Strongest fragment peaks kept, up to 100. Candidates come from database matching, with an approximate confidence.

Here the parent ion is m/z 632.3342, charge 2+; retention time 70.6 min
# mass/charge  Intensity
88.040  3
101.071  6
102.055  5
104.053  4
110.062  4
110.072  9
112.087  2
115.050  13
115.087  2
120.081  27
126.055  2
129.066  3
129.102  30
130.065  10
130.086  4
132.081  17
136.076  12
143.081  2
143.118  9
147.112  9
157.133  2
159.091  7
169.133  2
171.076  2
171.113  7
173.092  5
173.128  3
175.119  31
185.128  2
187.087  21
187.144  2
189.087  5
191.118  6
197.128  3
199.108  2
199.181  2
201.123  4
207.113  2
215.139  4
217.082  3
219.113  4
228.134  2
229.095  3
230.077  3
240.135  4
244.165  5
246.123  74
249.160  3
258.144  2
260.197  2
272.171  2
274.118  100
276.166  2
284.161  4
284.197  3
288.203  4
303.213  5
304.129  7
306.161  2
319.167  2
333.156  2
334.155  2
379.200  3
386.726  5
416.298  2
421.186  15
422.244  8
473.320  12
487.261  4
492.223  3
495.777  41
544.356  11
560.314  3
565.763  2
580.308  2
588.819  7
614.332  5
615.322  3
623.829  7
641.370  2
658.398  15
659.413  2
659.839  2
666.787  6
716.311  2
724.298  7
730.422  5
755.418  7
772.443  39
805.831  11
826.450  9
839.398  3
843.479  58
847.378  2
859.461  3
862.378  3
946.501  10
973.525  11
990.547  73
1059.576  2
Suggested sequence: SWFANNAGLKR
Est. probability: 99%
Chemical formula: C57H86N18O15
Mass error: +1.5 ppm
Intensity explained: 66%
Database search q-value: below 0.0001
Peak identities: 274.118 = b2, 246.123 = a2, 990.547 = y9, 843.479 = y8, 495.777 = y9²⁺, 772.443 = y7, 175.119 = y1, 120.081 = immonium F, 421.186 = b3, 658.398 = y6, 473.320 = y4, 544.356 = y5, 973.525 = y9-NH3, 143.118 = internal-GL-CO, 826.450 = y8-NH3, 422.244 = y8²⁺, 755.418 = y7-NH3, 171.113 = internal-GL, 588.819 = y10²⁺, 159.091 = immonium W, 101.071 = internal-AG-CO, 191.118 = internal-FA-CO, 386.726 = y7²⁺, 303.213 = y2, 219.113 = internal-FA, 487.261 = y9-NH3²⁺, 492.223 = b4, 129.066 = internal-AG, 334.155 = internal-WF, 416.298 = y3, 641.370 = y6-NH3, 112.087 = immonium R-NH3, 333.156 = internal-FAN, 580.308 = y10-NH3²⁺, 306.161 = internal-WF-CO

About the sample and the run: The study covers Homo sapiens and Mus musculus. Peptides were generated by digestion with trypsin. MS/MS acquired on Q Exactive.